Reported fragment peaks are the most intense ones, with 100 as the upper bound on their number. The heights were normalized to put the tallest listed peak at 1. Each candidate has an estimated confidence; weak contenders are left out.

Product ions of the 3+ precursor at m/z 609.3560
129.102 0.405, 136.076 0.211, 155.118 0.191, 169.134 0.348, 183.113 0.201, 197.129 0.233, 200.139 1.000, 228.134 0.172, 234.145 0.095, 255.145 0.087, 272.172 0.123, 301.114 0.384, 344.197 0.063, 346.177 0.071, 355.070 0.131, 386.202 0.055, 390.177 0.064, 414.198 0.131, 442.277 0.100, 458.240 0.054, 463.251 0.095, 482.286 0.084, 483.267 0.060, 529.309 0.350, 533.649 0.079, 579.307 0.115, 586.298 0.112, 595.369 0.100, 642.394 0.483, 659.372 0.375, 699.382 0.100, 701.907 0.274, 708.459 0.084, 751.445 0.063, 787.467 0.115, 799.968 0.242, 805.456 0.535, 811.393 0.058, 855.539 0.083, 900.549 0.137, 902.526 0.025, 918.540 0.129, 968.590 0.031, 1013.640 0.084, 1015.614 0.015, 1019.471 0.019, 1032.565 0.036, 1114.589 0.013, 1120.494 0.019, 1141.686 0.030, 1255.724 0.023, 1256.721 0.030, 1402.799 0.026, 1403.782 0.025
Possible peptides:
* NIPVFNQILKPVTQSK (0.99)
Bond coverage: 11 of 15 | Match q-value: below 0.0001 | From protein: Methylcytosine dioxygenase TET1 (Tet1, Q3URK3) | Residues: 1164-1179 | Organism: Mus musculus | Measured neutral mass: 1825.046 Da | Residues whose order the peaks leave open: N1-I2, P11-V12, T13-Q14, S15-K16
Annotated peaks:
234.145,y2
463.251,y4
659.372,y6
787.467,y7
900.549,y8
1013.640,y9
1141.686,y10
1255.724,y11
1402.799,y12
701.907,y12(2+)
751.445,y13(2+)
799.968,y14(2+)
533.649,y14(3+)
228.134,b2
129.102,y1-18
344.197,y3-18
200.139,a2
390.177,internal FNQ
458.240,internal PVFN
586.298,internal PVFNQ
699.382,internal PVFNQI
1256.721,y11 isotope
Probably mixed in: DANLYISGLPR, 2+, precursor 609.83. Ions: y2 272.172, b3 301.114, b4 414.198, y4 442.277, y5 529.309, y6 642.394, y7 805.456, y8 918.540

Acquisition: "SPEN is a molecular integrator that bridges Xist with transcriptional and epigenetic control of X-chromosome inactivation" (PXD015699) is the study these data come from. Sample origin: Mus musculus. Recorded for this sample: material: nuclear extract; extract: GFP-trap immunoprecipitate. The protein sample was treated with trypsin for digestion. Note that the data were acquired on Q Exactive HF-X with HCD fragmentation.